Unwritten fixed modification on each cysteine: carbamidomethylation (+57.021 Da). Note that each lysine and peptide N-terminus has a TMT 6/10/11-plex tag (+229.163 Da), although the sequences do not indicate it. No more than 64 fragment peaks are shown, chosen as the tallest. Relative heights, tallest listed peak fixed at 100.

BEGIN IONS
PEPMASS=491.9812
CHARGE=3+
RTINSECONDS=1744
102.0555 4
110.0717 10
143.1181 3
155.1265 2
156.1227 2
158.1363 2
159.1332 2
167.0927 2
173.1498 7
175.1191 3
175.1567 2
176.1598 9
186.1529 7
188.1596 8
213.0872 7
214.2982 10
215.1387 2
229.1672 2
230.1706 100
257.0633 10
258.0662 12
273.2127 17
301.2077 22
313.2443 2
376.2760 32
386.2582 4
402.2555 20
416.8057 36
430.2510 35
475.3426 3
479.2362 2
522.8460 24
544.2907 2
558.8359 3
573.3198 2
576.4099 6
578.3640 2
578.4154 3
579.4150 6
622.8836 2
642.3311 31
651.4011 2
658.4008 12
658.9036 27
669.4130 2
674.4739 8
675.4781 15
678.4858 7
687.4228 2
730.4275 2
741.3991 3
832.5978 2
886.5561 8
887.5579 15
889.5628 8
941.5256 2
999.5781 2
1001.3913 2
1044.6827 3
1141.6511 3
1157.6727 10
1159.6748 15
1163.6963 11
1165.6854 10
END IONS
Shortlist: {"AEPDVKK": "probable, 95%"}
PTMs: only the fixed ones
Calculated mass: 1472.9171 Da
Error: +3.2 ppm
Bonds covered: 5 of 6
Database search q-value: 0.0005
Protein: NADH dehydrogenase [ubiquinone] 1 alpha subcomplex subunit 5 (Ndufa5, Q9CPP6)
Location: 61-67
Taxon: Mus musculus
Assignments: 102.06 (imm E); 230.17 (whole tag); 273.21 (a(1)); 301.21 (b(1)); 376.28 (y(1)); 402.26 (a(2)); 416.81 (y(3)^2); 430.25 (b(2)); 522.85 (y(5)^2); 578.36 (y(6)-H2O^2); 642.33 (b(4)); 669.41 (PDVK internal); 741.40 (b(5)); 832.60 (y(3)); 1044.68 (y(5))

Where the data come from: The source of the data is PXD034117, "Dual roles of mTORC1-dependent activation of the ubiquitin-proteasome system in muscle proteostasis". Origin (species): Mus musculus. Enzyme: trypsin. Mass spectrometer: Q Exactive HF.